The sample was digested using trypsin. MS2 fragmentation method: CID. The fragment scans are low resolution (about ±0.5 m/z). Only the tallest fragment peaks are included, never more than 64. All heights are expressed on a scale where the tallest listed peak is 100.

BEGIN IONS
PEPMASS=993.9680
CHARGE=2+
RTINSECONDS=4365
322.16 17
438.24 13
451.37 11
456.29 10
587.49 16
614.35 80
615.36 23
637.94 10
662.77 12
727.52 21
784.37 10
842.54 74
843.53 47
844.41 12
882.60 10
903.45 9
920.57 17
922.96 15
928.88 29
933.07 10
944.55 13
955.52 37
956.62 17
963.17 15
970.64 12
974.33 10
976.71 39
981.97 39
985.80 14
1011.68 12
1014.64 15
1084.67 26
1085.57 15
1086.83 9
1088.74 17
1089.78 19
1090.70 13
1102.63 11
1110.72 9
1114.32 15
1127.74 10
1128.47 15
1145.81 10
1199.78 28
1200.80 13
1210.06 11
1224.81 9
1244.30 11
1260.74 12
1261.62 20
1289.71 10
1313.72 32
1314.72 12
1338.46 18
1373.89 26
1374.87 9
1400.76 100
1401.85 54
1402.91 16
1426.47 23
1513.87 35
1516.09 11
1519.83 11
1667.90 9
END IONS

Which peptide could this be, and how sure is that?
- LSASDISNDEIDIYEFR [0.99]

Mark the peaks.
1400.76 = y11 | 614.35 = y4 | 842.54 = y6 | 1401.85 = y11 13C | 843.53 = y6 13C | 955.52 = y7 | 1513.87 = y12 | 1313.72 = y10 | 1199.78 = y9 | 1373.89 = b13 | 1084.67 = y8 | 615.36 = y4 13C | 727.52 = y5 | 322.16 = y2 | 956.62 = y7 13C | 587.49 = b6 | 1085.57 = y8 13C | 1014.64 = b10-H2O | 1200.80 = y9 13C | 1260.74 = b12 | 1314.72 = y10 13C | 451.37 = y3 | 1519.83 = b14-NH3 | 456.29 = b5-H2O | 1374.87 = b13 13C | 903.45 = b9

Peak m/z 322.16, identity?
The m/z 322.16 peak is y2, meaning the last 2 residues (FR), charge 1+.

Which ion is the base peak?
m/z 1400.76 = y11; the last 11 residues (SNDEIDIYEFR), charge 1+.